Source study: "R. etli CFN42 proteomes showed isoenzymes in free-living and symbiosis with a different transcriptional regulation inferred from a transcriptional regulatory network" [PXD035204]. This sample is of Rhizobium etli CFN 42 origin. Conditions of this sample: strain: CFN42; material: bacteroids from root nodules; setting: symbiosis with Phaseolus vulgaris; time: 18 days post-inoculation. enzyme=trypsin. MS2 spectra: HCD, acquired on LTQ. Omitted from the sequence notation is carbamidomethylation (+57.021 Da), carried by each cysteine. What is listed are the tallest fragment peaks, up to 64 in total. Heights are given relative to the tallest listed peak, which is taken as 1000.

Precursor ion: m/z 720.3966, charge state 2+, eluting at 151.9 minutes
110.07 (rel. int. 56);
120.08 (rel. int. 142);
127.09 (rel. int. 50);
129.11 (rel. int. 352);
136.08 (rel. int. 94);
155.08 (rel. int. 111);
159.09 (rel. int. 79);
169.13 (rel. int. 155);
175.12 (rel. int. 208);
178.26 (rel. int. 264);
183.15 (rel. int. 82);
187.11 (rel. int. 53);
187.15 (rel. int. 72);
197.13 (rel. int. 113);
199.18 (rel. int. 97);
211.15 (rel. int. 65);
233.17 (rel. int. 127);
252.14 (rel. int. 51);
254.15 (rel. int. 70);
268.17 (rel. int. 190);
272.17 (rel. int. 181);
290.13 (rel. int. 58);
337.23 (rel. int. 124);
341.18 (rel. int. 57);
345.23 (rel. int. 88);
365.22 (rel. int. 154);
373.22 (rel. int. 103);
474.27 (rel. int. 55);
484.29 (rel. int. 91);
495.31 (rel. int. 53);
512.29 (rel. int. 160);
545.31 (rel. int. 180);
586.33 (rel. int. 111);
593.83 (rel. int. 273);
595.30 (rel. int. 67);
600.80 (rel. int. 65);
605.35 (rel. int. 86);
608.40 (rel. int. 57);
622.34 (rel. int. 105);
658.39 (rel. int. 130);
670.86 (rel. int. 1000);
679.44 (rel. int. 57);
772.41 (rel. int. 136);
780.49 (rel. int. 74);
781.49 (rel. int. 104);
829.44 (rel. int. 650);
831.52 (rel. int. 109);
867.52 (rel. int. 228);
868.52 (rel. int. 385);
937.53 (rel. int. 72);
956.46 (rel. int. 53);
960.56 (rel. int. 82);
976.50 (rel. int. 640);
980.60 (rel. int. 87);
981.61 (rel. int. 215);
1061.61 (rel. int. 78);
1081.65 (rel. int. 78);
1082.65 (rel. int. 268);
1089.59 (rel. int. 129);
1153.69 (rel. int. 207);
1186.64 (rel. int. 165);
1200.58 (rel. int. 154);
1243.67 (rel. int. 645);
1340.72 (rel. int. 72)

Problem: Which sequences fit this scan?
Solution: VPGPLFGWNVTPR
Assignment confidence: 99%

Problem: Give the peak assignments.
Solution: 120.08 is imm F, 127.09 is int(PG-CO), 155.08 is int(PG), 159.09 is imm W, 169.13 is a2, 175.12 is y1, 183.15 is int(PL-CO), 197.13 is b2, 211.15 is int(PL), 252.14 is int(PGP), 254.15 is b3, 268.17 is int(GPL), 272.17 is y2, 365.22 is int(PGPL), 373.22 is y3, 512.29 is int(PGPLF), 586.33 is y5, 593.83 is y10++, 622.34 is y11++, 670.86 is y12++, 772.41 is y6, 829.44 is y7, 976.50 is y8, 1089.59 is y9, 1186.64 is y10, 1243.67 is y11, 1340.72 is y12

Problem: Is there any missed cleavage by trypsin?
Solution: None.

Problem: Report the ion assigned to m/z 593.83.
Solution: The identity of the m/z 593.83 peak is y10++: the last 10 residues (PLFGWNVTPR), charge 2+.

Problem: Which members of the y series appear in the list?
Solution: y1, y2, y3, y5, y6, y7, y8, y9, y10, y11 and y12.